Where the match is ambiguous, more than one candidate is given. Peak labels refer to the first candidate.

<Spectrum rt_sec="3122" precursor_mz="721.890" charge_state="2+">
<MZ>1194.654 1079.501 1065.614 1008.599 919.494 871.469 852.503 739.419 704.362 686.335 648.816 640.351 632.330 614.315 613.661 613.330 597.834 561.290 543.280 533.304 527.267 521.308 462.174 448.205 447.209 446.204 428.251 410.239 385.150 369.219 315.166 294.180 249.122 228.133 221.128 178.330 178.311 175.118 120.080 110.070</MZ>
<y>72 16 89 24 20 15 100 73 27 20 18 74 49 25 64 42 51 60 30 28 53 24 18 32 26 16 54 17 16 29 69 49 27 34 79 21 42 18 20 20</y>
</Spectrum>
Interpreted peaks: y7 at 852.503; y10 at 1065.614; a2 at 221.128; y5 at 640.351; y6 at 739.419; y11 at 1194.654; y4 at 527.267; y11^2+ at 597.834; b7 at 704.362; b2 at 249.122; y9 at 1008.599; imm(F) at 120.080; imm(H) at 110.070; y1 at 175.118
Interpretation: TFEGGVLVITHNR
Confidence in the match: 99%
Formula: C64H103N19O19
Calculated monoisotopic mass: 1441.7678 Da
Cleavages seen: 8 of 12
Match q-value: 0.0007

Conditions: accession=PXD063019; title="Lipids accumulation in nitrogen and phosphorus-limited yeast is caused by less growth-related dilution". The study's record names Yarrowia lipolytica and Rhodotorula toruloides. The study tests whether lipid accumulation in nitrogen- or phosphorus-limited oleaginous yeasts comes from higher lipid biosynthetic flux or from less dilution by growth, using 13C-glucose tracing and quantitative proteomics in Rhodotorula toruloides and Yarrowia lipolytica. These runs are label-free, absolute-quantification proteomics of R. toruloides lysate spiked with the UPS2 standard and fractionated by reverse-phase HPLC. Conditions of this sample: strain: IFO0880; material: cells; method: label-free data-dependent acquisition, Orbitrap Fusion Lumos. Digested with trypsin. Which fragmentation method? HCD.